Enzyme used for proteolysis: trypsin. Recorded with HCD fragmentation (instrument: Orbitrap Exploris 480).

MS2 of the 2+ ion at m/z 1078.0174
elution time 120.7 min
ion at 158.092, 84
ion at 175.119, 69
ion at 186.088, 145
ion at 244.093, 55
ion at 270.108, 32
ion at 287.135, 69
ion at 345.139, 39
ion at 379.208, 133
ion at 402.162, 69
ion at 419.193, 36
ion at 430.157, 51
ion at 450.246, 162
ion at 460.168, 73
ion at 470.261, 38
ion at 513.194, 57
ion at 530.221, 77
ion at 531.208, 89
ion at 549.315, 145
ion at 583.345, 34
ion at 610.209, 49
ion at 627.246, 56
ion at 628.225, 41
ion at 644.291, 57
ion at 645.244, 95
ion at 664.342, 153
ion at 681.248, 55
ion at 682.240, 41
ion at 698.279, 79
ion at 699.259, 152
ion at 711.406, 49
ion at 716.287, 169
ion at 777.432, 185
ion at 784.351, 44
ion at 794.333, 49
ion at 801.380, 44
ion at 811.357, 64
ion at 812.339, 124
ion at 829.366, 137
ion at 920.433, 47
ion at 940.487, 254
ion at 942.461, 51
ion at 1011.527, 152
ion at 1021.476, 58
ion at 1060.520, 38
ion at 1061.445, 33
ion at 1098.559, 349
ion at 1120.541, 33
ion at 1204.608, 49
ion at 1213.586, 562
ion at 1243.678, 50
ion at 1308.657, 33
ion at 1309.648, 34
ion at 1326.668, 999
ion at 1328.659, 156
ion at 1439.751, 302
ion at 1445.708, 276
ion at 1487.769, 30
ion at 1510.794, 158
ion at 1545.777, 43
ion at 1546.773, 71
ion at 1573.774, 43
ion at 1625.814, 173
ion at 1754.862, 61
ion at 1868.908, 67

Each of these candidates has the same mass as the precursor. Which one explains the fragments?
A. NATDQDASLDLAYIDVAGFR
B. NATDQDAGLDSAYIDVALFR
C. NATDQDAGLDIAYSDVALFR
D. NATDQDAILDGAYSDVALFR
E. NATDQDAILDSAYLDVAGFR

E
Match counts for b and y ions: 18 for A, 11 for B, 11 for C, 16 for D and 23 for E.

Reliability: 0.99
Annotation: 175.119 = y1, 379.208 = y3, 450.246 = y4, 549.315 = y5, 664.342 = y6, 777.432 = y7, 940.487 = y8, 1011.527 = y9, 1098.559 = y10, 1213.586 = y11, 1326.668 = y12, 1439.751 = y13, 1510.794 = y14, 1625.814 = y15, 1868.908 = y17, 186.088 = b2, 287.135 = b3, 402.162 = b4, 530.221 = b5, 645.244 = b6, 716.287 = b7, 829.366 = b8, 942.461 = b9, 1308.657 = y12-H2O, 1309.648 = y12-NH3, 270.108 = b3-NH3, 513.194 = b5-NH3, 628.225 = b6-NH3, 698.279 = b7-H2O, 699.259 = b7-NH3, 811.357 = b8-H2O, 812.339 = b8-NH3, 158.092 = a2, 801.380 = a8, 244.093 = int(DQ), 345.139 = int(TDQ), 430.157 = int(DQDA), 460.168 = int(TDQD)